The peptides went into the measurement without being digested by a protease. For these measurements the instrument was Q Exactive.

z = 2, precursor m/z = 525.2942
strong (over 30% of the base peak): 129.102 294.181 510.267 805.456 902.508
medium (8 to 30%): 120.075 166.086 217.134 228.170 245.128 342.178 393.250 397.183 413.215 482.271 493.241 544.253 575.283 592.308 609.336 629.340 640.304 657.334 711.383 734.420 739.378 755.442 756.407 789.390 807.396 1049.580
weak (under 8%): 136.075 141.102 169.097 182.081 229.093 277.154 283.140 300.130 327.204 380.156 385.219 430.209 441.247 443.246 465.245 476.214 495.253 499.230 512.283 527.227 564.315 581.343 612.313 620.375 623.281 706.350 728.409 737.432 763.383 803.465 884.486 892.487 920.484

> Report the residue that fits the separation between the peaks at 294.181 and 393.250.
gap=99.069; residue=valine (V); residue mass=99.068

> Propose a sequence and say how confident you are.
1. FPANNIVKF (99%)

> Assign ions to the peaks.
166.086  y1 +F
294.181  y2 +K
393.250  y3 +V
620.375  y5 +NI
734.420  y6 +N
805.456  y7 +A
902.508  y8 +P
245.128  b2 +FP
430.209  b4 +AN
544.253  b5 +N
657.334  b6 +I
756.407  b7 +V
277.154  y2-17
443.246  y8-17^2
527.227  b5-17
640.304  b6-17
739.378  b7-17
217.134  a2
629.340  a6
728.409  a7
1049.580  precursor
141.102  internal PA-28
169.097  internal PA
228.170  internal VK
229.093  internal NN
283.140  internal PAN
300.130  internal ANN
327.204  internal NIV
342.178  internal NNI
397.183  internal PANN
413.215  internal ANNI
441.247  internal NNIV
510.267  internal PANNI
609.336  internal PANNIV

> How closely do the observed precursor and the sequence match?
Calculated m/z: 525.2926; error: +3.1 ppm.

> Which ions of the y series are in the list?
y1, y2, y3, y5, y6, y7 and y8.

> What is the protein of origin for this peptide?
Translocon-associated protein subunit alpha (SSR1, P43307), residues 95 to 103.

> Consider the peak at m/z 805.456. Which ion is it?
m/z 805.456 is assigned as y7, that is, the last 7 residues (ANNIVKF), charge 1+.